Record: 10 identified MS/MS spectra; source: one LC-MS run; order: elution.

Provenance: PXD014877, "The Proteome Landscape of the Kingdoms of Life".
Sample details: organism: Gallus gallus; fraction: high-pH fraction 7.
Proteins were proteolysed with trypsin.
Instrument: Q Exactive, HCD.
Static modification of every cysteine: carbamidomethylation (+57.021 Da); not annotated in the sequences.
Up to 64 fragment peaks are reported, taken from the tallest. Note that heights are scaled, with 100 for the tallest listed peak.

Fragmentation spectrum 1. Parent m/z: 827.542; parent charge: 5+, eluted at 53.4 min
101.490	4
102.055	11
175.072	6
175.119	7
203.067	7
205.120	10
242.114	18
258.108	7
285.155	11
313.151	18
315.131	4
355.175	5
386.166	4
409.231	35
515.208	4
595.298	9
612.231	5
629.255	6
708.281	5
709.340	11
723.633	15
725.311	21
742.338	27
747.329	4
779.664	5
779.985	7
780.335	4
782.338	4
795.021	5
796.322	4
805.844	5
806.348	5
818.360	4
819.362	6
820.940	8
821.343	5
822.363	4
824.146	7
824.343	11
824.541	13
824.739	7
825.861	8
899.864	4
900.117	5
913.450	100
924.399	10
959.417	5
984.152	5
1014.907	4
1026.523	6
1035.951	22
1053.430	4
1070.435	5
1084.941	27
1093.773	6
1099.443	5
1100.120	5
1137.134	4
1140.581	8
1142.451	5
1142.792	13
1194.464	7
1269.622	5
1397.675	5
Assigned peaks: 175.119 y1; 409.231 y3; 205.120 y3^2; 595.298 y5; 709.340 y6; 355.175 y6^2; 725.311 y13^2; 782.338 y14^2; 203.067 b2; 805.844 b14^2; 1014.907 b18^2; 1070.435 b29^3; 1099.443 b30^3; 1142.451 b31^3; 175.072 a2; 824.146 p-NH3^5; 102.055 imm. E; 806.348 b14^2 M+1; 824.343 p-NH3^5 M+1; 824.541 p-NH3^5 M+2; 824.739 p-NH3^5 M+3; 1142.792 b31^3 M+1
Possible sequences: {"DSDSDTEDRPNQHLSDSENEDALNHQGSDSENGEPHR": 0.90}
Monoisotopic mass: 4132.6735 Da
Intensity explained: 33%
Taxon: Gallus gallus
Precursor neutral mass: 4132.674 Da
Stretches of unproven order: D1-S2, D3-L14, S15-E18, N19-L23, H25-D29, G33-E34, P35-H36

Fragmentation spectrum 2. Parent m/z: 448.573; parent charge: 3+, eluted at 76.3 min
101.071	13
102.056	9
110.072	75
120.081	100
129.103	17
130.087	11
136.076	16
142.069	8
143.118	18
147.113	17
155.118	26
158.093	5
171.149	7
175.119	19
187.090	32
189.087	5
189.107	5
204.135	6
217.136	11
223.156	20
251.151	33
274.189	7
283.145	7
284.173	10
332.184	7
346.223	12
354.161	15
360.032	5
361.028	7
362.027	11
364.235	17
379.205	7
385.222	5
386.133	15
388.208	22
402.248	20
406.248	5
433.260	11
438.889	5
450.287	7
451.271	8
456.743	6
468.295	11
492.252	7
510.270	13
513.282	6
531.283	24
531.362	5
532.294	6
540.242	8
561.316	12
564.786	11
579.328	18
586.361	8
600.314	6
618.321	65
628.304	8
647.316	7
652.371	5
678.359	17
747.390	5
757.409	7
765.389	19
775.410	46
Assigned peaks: 175.119 y1; 274.189 y2; 402.248 y3; 531.283 y4; 618.321 y5; 765.389 y6; 251.151 b2; 364.235 b3; 451.271 b4; 579.328 b5; 158.093 y1-NH3; 385.222 y3-NH3; 513.282 y4-H2O; 600.314 y5-H2O; 747.390 y6-H2O; 346.223 b3-H2O; 433.260 b4-H2O; 561.316 b5-H2O; 223.156 a2; 101.071 imm. Q; 102.056 imm. E; 110.072 imm. H; 120.081 imm. F
Possible sequences: {"HIISQFSEQVR": 0.99}
Monoisotopic mass: 1342.6993 Da
Intensity explained: 52%
Taxon: Gallus gallus
Precursor neutral mass: 1342.697 Da
Stretches of unproven order: H1-I2

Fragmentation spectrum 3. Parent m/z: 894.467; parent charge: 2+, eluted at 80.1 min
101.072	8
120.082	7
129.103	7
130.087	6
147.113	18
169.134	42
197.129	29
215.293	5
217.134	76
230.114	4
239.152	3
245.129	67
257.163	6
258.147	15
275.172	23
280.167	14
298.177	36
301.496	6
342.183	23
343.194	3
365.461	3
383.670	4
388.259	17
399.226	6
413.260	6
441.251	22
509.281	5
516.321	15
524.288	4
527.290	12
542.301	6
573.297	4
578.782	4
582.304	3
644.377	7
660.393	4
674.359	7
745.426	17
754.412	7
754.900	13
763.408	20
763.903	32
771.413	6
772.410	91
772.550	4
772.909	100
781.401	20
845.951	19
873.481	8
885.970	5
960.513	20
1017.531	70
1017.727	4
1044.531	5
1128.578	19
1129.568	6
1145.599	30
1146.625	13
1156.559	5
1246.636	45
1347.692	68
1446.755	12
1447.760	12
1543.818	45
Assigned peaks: 147.113 y1; 275.172 y2; 388.259 y3; 516.321 y4; 644.377 y5; 745.426 y6; 873.481 y7; 960.513 y8; 1017.531 y9; 1145.599 y10; 573.297 y10^2; 1246.636 y11; 1347.692 y12; 674.359 y12^2; 1446.755 y13; 1543.818 y14; 772.410 y14^2; 845.951 y15^2; 245.129 b2; 342.183 b3; 441.251 b4; 542.301 b5; 771.413 b7; 129.103 y1-H2O; 130.087 y1-NH3; 257.163 y2-H2O; 258.147 y2-NH3; 1128.578 y10-NH3; 763.408 y14-H2O^2; 763.903 y14-NH3^2; 524.288 b5-H2O; 217.134 a2; 413.260 a4; 885.970 p-NH3^2; 169.134 int. PV-CO; 197.129 int. PV; 230.114 int. TQ; 280.167 int. PVT-H2O; 298.177 int. PVT; 399.226 int. PVTT; 101.072 imm. Q; 120.082 imm. F; 772.909 y14^2 M+1; 1447.760 y13 M+1
Possible sequences: {"PFPVTTQGSQTQQLQK": 0.99}
Monoisotopic mass: 1786.9214 Da
Intensity explained: 89%
Precursor neutral mass: 1786.919 Da
Stretches of unproven order: none

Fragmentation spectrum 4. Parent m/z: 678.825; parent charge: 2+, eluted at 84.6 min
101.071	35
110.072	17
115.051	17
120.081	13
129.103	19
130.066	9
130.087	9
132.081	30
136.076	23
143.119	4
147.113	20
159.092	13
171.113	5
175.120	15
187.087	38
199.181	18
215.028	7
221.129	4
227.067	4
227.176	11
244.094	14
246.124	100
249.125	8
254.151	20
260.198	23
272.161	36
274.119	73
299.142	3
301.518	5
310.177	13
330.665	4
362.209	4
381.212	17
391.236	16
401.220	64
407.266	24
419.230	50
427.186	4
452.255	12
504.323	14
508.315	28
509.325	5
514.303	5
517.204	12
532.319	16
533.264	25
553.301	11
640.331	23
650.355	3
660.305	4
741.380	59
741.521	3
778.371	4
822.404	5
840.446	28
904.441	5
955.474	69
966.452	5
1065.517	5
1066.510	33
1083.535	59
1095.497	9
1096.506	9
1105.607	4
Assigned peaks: 147.113 y1; 310.177 y2; 381.212 y3; 452.255 y4; 553.301 y5; 640.331 y6; 741.380 y7; 840.446 y8; 955.474 y9; 1083.535 y10; 274.119 b2; 517.204 b4; 129.103 y1-H2O; 130.087 y1-NH3; 1065.517 y10-H2O; 1066.510 y10-NH3; 533.264 y10-H2O^2; 246.124 a2; 244.094 int. QD; 101.071 imm. Q; 136.076 imm. Y; 159.092 imm. W
Possible sequences: {"SWQDVTSTAAYK": 0.99}
Monoisotopic mass: 1355.6357 Da
Intensity explained: 54%
Taxon: Gallus gallus
Precursor neutral mass: 1355.635 Da
Stretches of unproven order: S1-W2

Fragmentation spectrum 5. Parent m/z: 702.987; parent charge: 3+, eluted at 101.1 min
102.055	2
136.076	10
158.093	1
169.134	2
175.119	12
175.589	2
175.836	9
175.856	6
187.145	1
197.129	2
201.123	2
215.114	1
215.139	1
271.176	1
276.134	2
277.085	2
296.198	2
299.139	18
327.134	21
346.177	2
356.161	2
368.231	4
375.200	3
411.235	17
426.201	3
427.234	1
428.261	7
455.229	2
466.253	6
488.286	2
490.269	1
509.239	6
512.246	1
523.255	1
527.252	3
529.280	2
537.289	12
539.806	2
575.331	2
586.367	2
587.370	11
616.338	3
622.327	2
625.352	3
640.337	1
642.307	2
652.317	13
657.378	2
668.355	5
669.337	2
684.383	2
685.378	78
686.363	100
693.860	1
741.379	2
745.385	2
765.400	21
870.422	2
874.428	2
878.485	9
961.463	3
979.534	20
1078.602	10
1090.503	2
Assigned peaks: 175.119 y1; 375.200 y3; 488.286 y4; 616.338 y5; 745.385 y6; 874.428 y7; 961.463 y8; 1090.503 y9; 642.307 b6; 741.379 b7; 870.422 b8; 158.093 y1-NH3; 102.055 imm. E
Possible sequences: {"TPISNEVEM[Oxidation]ESEEQIAER": 0.90}
Monoisotopic mass: 2105.9423 Da
Intensity explained: 8%
Precursor neutral mass: 2105.939 Da
Stretches of unproven order: T1-E6, A16-E17
Probable second peptide in the scan: YYVTIIDAPGHR (2+, m/z 702.87): 327.134 b2; 426.201 b3; 466.253 y4; 527.252 b4; 537.289 y5; 640.337 b5; 652.317 y6; 765.400 y7; 878.485 y8; 979.534 y9; 1078.602 y10

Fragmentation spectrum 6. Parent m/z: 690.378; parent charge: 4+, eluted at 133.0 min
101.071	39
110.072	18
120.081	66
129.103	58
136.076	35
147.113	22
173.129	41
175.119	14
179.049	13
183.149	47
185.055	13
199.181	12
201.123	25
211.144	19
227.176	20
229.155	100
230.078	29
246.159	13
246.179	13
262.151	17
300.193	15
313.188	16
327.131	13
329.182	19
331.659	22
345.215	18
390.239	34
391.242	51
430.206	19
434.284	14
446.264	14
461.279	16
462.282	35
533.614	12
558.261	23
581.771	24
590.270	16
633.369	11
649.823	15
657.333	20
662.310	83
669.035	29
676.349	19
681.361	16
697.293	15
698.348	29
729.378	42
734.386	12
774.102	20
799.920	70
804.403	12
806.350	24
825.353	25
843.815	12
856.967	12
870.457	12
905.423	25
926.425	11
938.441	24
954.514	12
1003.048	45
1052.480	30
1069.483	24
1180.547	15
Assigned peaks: 147.113 y1; 246.179 y2; 446.264 y4; 729.378 y7; 799.920 y15^2; 533.614 y15^3; 954.514 y18^2; 1003.048 y19^2; 669.035 y19^3; 843.815 y24^3; 230.078 b2; 327.131 b3; 129.103 y1-H2O; 229.155 y2-NH3; 300.193 int. ISV; 101.071 imm. Q; 110.072 imm. H
Possible sequences: {"DNPISVKPPVLPSGHHLQIPADAEVK": 0.90}
Monoisotopic mass: 2757.4814 Da
Intensity explained: 33%
Precursor neutral mass: 2757.483 Da
Stretches of unproven order: D1-N2, I4-K7, P9-L11, P12-I19, P20-D22, A23-E24

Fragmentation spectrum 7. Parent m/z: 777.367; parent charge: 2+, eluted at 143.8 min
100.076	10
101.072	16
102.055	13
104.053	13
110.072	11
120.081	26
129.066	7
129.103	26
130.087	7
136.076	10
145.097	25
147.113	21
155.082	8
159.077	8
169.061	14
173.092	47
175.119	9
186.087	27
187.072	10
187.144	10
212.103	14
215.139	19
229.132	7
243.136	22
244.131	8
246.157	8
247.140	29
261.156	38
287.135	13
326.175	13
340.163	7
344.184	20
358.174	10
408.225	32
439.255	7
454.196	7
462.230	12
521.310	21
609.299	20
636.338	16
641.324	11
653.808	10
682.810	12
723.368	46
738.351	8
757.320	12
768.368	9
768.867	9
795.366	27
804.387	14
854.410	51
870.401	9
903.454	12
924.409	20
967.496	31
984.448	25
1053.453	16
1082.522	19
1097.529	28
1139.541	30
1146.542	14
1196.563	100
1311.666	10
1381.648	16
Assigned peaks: 147.113 y1; 261.156 y2; 408.225 y3; 521.310 y4; 636.338 y5; 723.368 y6; 854.410 y7; 967.496 y8; 1082.522 y9; 1139.541 y10; 1196.563 y11; 1381.648 y13; 173.092 b2; 358.174 b4; 129.103 y1-H2O; 130.087 y1-NH3; 244.131 y2-NH3; 653.808 y12-H2O^2; 682.810 y13-NH3^2; 155.082 b2-H2O; 212.103 b3-H2O; 340.163 b4-H2O; 145.097 a2; 768.368 p-H2O^2; 159.077 int. TG; 186.087 int. GQ; 287.135 int. TGQ; 101.072 imm. Q; 104.053 imm. M; 120.081 imm. F; 768.867 p-H2O^2 M+1
Possible sequences: {"ATGQGGDLMSDLFNK": 0.99}
Monoisotopic mass: 1552.7192 Da
Intensity explained: 61%
Taxon: Gallus gallus
Precursor neutral mass: 1552.719 Da
Stretches of unproven order: A1-T2, G3-Q4
Probable second peptide in the scan: AFVHWYVGEGMEEGEFSEAR (3+, m/z 777.34): 175.119 y1; 246.157 y2; 462.230 y4; 609.299 y5; 641.324 b5; 795.366 y7; 804.387 b6; 903.454 b7; 924.409 y8; 1053.453 y9; 1146.542 b10

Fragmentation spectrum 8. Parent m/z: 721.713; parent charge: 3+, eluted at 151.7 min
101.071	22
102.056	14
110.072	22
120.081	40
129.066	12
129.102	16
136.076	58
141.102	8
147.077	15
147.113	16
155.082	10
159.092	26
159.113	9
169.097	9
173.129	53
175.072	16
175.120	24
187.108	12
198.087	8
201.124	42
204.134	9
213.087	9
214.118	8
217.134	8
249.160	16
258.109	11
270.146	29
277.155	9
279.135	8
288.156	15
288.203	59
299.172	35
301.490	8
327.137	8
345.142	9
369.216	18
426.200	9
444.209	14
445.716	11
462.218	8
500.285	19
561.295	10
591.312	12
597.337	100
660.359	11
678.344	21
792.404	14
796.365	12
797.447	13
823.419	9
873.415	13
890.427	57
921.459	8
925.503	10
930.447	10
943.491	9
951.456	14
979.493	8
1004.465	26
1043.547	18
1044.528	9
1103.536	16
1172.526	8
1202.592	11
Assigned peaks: 147.113 y1; 591.312 y5; 678.344 y6; 890.427 y8; 445.716 y8^2; 1004.465 y9; 1103.536 y10; 1202.592 y11; 201.124 b2; 288.156 b3; 129.102 y1-H2O; 277.155 y2-NH3; 270.146 b3-H2O; 369.216 b4-H2O; 173.129 a2; 426.200 int. VNPD; 102.056 imm. E; 120.081 imm. F
Possible sequences: {"SLSVLSSSTVVVNPDSPEAFK": 0.90}
Monoisotopic mass: 2162.1107 Da
Intensity explained: 36%
Taxon: Gallus gallus
Precursor neutral mass: 2162.117 Da
Stretches of unproven order: S1-L2, V4-V10, P14-D15, P17-F20

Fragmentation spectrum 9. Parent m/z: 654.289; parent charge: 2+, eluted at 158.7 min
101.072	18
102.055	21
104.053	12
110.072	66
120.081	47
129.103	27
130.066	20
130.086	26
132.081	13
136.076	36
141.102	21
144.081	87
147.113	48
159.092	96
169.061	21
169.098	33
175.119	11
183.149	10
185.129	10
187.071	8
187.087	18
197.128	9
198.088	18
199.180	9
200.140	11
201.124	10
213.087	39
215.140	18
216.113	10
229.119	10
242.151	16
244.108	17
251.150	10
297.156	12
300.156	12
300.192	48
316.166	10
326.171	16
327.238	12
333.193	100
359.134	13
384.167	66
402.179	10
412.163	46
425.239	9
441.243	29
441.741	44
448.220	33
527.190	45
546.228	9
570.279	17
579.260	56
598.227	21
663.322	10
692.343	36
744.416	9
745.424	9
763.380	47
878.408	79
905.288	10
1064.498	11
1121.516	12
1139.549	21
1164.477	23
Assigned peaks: 147.113 y1; 333.193 y2; 448.220 y3; 579.260 y4; 692.343 y5; 763.380 y6; 878.408 y7; 1064.498 y8; 1121.516 y9; 187.071 b2; 129.103 y1-H2O; 130.086 y1-NH3; 316.166 y2-NH3; 169.061 b2-H2O; 412.163 b4-H2O; 527.190 b5-H2O; 598.227 b6-H2O; 102.055 a1; 185.129 int. AI; 216.113 int. GW-CO; 244.108 int. GW; 300.156 int. DAI; 359.134 int. GWD; 104.053 imm. M; 159.092 imm. W
Possible sequences: {"EGGWDAIMDWK": 0.99}
Monoisotopic mass: 1306.5652 Da
Intensity explained: 48%
Precursor neutral mass: 1306.563 Da
Stretches of unproven order: E1-G2

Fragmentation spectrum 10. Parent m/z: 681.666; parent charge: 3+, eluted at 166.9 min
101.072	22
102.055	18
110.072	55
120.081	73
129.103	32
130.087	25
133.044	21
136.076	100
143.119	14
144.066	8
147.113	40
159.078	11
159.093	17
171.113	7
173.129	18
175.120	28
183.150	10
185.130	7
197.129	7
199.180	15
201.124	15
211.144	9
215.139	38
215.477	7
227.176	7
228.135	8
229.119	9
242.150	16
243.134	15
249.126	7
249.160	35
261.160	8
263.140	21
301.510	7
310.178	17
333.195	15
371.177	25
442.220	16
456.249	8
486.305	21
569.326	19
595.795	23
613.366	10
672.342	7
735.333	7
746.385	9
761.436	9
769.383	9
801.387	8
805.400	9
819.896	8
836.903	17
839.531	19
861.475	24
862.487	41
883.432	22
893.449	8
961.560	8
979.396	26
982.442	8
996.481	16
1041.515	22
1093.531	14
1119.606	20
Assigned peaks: 147.113 y1; 310.178 y2; 746.385 y6; 801.387 y13^2; 836.903 y14^2; 893.449 y15^2; 371.177 b3; 129.103 y1-H2O; 130.087 y1-NH3; 769.383 y13-CH4SO^2; 133.044 a1; 102.055 imm. E; 110.072 imm. H; 136.076 imm. Y
Possible sequences: {"CPLAM[Oxidation]TEDLLHDLAHYK": 0.90}
Monoisotopic mass: 2041.9601 Da
Intensity explained: 32%
Taxon: Gallus gallus
Precursor neutral mass: 2041.976 Da
Stretches of unproven order: C1-P2, M5-H11, D12-H15